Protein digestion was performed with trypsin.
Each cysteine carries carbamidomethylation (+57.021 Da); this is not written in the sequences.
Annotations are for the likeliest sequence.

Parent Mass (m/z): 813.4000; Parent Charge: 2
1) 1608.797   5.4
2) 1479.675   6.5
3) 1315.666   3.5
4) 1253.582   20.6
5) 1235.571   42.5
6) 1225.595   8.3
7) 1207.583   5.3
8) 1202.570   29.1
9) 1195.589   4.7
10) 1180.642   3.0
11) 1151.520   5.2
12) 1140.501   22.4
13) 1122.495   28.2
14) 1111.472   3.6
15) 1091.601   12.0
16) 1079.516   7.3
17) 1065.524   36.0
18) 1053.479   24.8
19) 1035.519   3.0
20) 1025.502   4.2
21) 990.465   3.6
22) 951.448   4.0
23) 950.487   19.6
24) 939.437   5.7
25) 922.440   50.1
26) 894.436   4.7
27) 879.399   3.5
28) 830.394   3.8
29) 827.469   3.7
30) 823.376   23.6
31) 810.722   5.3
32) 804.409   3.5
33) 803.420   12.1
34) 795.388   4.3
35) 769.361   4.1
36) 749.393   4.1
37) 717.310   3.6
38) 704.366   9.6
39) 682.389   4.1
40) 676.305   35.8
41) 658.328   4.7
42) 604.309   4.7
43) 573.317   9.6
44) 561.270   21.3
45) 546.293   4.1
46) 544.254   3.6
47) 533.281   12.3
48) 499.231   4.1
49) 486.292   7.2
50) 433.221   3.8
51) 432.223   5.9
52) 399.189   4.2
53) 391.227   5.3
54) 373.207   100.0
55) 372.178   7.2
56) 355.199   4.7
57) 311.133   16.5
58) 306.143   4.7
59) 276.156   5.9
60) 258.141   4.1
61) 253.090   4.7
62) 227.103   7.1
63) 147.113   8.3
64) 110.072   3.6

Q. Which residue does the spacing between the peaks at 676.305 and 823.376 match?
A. gap=147.071; residue=phenylalanine (F); residue mass=147.068

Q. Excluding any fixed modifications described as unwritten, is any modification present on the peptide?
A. Modified: yes (cyclisation to pyroglutamate on the N-terminus).

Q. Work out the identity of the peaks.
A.
110.07	H immonium
147.11	y1
227.10	internal PE
253.09	internal HD
258.14	y2-H2O
276.16	y2
311.13	b3
355.20	y3-H2O
373.21	y3
486.29	y4
499.23	internal HDFV
533.28	y9++
544.25	b5-NH3
561.27	b5
573.32	y5
658.33	y11++
676.31	b6
704.37	y6
749.39	y13-NH3++
803.42	y7
804.41	precursor-H2O++
823.38	b7
894.44	a8
922.44	b8
950.49	y8
1053.48	b9
1065.52	y9
1122.50	b10-H2O
1140.50	b10
1202.57	y10
1225.60	a11
1235.57	b11-H2O
1253.58	b11
1315.67	y11
1479.68	b13

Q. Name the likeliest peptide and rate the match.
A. (-17.03)-QAQLHDFVMSLPEK (confidence 99%)

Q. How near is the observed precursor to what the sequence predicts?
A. Error -4.0 ppm vs. calculated m/z 813.4032.

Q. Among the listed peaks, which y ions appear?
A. y1, y2, y3, y4, y5, y6, y7, y8, y9, y10 and y11.

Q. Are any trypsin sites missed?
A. No missed sites.